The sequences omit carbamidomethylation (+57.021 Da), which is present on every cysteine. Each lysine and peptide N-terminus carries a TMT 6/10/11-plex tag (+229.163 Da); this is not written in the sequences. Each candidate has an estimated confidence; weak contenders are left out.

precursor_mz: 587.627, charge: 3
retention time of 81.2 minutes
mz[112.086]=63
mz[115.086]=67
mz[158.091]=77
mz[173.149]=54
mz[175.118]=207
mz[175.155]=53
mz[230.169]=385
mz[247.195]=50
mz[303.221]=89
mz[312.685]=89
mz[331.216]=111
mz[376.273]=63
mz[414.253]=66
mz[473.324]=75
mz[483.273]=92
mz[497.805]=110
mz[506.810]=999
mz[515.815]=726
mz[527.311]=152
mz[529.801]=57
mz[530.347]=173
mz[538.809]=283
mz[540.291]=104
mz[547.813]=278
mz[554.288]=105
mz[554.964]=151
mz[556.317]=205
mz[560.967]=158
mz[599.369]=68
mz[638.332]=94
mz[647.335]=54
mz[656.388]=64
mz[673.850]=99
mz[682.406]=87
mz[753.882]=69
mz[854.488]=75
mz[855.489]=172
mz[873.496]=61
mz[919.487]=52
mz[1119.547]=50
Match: SARPPGS(+79.97)NEPAAAAR
How sure: 85%
PTMs: phosphorylation on S7
Calculated mass: 1759.8570 Da
Explained intensity: 28%
Bond coverage: 2 of 14
Protein: PAS domain-containing protein (CHLRE_08g362100v5, A0A2K3DGM5)
Measured neutral mass: 1759.859 Da
Residues the ladder does not order: S1-E9, P10-A14
Marked peaks: 230.17 tag ion | 175.12 y_1 | 556.32 y_6 | 527.31 b_3-NH3 | 554.96 p-H3PO4(3+) | 554.29 b_9-H3PO4(2+) | 673.85 b_12-H3PO4(2+) | 638.33 b_11-H3PO4(2+) | 312.69 b_4-NH3(2+) | 158.09 y_1-NH3 | 112.09 immonium R-NH3 | 1119.55 y_12-H3PO4

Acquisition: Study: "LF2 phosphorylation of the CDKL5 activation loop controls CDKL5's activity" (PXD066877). Sample source (organism): Chlamydomonas reinhardtii. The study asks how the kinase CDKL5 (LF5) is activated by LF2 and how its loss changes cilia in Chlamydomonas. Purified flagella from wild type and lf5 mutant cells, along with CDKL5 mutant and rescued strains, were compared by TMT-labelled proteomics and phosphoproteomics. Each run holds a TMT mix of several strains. Flagella proteins separated by SDS-PAGE, in-gel trypsin digestion, TMT 6-plex labelling, high-pH reversed-phase fractionation (8 fractions) or Fe-NTA phosphopeptide enrichment; nanoLC C18 on Q Exactive Plus or Orbitrap Fusion. Sample details: method: TMT 6-plex, Q Exactive Plus. Proteins were proteolysed with trypsin. Precursors were fragmented using HCD.